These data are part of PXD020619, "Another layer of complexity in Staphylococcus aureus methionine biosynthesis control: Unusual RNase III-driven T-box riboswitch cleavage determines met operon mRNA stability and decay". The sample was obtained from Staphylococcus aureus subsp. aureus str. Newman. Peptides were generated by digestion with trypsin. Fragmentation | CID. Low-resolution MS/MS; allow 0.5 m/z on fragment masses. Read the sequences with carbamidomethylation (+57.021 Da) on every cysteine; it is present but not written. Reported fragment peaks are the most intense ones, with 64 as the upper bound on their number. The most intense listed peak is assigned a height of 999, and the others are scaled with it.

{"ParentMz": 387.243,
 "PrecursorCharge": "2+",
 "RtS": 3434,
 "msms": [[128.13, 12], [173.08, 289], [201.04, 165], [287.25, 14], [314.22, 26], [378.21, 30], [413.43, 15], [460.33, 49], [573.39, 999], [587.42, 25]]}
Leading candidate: SIIELAK
Confidence: favoured, 75%
Next best: SLILAEK, outside chance, 15%
Peak identities (first sequence):
y5	573.39
a2	173.08
b2	201.04
y4	460.33
precursor-18(2+)	378.21